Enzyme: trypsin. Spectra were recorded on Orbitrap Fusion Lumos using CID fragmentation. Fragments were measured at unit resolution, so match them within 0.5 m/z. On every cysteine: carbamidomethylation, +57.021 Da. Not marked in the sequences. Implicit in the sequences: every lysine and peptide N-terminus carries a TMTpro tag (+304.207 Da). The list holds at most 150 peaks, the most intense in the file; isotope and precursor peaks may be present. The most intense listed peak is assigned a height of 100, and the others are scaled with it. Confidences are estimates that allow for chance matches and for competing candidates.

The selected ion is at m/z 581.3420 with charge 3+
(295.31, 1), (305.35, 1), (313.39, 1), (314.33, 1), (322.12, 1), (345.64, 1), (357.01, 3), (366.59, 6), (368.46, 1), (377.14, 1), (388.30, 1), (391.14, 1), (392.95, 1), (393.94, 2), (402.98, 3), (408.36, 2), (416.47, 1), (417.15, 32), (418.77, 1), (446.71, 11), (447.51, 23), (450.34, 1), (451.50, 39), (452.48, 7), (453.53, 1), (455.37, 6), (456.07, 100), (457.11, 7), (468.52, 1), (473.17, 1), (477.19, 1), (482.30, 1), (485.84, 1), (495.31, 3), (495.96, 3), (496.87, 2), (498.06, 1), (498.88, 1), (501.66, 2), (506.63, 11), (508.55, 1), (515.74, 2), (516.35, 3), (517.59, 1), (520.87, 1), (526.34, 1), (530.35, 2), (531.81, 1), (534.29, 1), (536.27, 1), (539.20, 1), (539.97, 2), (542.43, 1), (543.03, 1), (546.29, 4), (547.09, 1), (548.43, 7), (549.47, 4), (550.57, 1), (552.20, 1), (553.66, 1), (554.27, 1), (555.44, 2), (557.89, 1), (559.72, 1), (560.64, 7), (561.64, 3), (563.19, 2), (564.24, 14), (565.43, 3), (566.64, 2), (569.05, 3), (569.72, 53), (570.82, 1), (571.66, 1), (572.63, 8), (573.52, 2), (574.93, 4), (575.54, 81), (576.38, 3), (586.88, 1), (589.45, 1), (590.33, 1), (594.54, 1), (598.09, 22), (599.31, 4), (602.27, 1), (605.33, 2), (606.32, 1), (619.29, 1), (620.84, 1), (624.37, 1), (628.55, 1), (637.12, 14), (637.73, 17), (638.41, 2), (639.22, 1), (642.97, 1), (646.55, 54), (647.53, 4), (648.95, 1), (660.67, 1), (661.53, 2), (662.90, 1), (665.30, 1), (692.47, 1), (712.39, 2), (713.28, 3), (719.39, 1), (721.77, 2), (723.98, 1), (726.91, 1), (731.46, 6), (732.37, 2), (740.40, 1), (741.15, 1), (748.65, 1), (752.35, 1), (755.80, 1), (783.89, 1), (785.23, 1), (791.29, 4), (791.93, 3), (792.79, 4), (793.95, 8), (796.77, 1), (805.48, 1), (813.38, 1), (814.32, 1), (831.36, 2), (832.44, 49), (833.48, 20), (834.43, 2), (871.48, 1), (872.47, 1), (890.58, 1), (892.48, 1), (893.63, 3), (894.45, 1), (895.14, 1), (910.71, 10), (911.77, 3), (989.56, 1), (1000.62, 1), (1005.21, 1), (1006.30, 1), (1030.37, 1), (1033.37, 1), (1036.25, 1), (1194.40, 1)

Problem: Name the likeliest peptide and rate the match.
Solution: LQNATPTNFK
Conf.: 99%

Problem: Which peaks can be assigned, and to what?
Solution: {"456.07": "y5++", "575.54": "prec-H2O+++", "646.55": "b9++", "832.44": "b5", "451.50": "y1", "417.15": "b5++", "833.48": "b5 isotope", "564.24": "b8-H2O++ or b8-NH3++", "446.71": "y5-H2O++", "506.63": "y6++", "910.71": "y5", "452.48": "y1 isotope", "731.46": "b4", "546.29": "b2", "911.77": "y5 isotope", "712.39": "y3", "732.37": "b4 isotope", "547.09": "b2 isotope"}

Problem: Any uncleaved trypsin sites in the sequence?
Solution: None present.

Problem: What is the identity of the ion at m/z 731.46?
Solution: That peak, m/z 731.46, is b4: the first 4 residues (LQNA), charge 1+.

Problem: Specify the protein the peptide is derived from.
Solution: Testis-expressed protein 10 (TEX10, Q9NXF1), residues 25 to 34.

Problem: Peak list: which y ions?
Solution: y1, y3, y5 and y6.